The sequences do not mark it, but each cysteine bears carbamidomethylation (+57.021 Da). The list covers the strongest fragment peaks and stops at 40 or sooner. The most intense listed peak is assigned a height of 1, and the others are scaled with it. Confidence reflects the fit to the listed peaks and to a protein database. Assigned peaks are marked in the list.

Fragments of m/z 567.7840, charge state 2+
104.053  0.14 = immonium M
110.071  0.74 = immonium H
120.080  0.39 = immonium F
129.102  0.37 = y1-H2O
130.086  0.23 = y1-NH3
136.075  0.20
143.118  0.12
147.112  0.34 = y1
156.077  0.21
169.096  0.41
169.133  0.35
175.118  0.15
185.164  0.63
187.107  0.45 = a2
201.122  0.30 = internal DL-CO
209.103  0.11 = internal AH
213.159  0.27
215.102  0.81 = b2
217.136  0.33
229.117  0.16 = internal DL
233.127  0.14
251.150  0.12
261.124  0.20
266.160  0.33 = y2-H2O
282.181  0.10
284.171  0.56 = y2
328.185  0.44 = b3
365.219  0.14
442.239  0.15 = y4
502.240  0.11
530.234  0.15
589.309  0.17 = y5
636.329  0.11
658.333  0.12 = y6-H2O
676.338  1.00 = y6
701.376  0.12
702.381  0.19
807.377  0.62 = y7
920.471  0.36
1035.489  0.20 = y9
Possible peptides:
#1 VDLMSFSAHK	very strong, 99%
Modified residues: none
Chemical formula: C50H79N13O15S
Error: -0.4 ppm
Matched intensity: 64%
Bonds covered: 8 of 9
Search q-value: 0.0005
Observed mass: 1133.553 Da
Order not fixed by the main ion series: S7-A8

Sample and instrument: Digestion enzyme: trypsin. Peptides were fragmented with HCD and the spectra were recorded on Q Exactive.